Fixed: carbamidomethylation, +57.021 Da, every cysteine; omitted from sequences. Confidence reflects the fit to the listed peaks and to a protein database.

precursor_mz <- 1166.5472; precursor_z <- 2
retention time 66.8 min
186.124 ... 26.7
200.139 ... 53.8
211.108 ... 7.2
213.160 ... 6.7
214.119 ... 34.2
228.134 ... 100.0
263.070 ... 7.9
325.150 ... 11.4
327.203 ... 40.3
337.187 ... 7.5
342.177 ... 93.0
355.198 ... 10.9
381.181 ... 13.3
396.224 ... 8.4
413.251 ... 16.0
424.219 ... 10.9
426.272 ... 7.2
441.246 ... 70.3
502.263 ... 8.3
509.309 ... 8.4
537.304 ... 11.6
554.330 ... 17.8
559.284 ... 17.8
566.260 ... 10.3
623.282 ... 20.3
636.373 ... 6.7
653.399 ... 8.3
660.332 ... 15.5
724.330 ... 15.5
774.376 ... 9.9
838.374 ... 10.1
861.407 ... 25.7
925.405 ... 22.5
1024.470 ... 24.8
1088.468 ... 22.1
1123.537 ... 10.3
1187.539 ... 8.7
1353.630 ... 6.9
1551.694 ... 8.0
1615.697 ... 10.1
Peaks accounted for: internal-NV-CO = 186.124, a2 = 200.139, b2-NH3 = 211.108, internal-VL = 213.160, internal-NV = 214.119, b2 = 228.134, internal-M[Oxidation]D = 263.070, b3-NH3 = 325.150, internal-INV = 327.203, b3 = 342.177, y3 = 381.181, a4 = 413.251, b4-NH3 = 424.219, internal-NVLV = 426.272, b4 = 441.246, y5-CH4SO = 502.263, b5-NH3 = 537.304, b5 = 554.330, y6-CH4SO = 559.284, y5 = 566.260, y6 = 623.282, b6-NH3 = 636.373, b6 = 653.399, y7-CH4SO = 660.332, y7 = 724.330, y8-CH4SO = 774.376, y8 = 838.374, y9-CH4SO = 861.407, y9 = 925.405, y10-CH4SO = 1024.470, y10 = 1088.468, y11-CH4SO = 1123.537, y11 = 1187.539, y13-CH4SO = 1353.630, y15-CH4SO = 1615.697
Interpretation: NINVLVM[Oxidation]DTEVYSNTGGQM[Oxidation]SK (very strong)
Modified residues: oxidation on M7 and oxidation on M19; Monoisotopic mass: 2331.0723 Da; Precursor mass error: +3.3 ppm; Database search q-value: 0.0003; Protein match: Pyruvate ferredoxin/flavodoxin oxidoreductase family protein (TDE_0665, Q73PY0); Location: 1000-1020; Protein's organism: Treponema denticola; Neutral mass: 2331.080 Da; Order taken from the database: N1-I2, M7-E10, G17-Q18, M19-K21

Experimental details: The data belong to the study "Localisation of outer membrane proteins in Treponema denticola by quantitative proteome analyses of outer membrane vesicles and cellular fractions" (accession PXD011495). The sample material stems from Treponema denticola ATCC 35405. Sample conditions: strain: ATCC 35405. The protease used was trypsin. Recorded with HCD fragmentation (instrument: Q Exactive).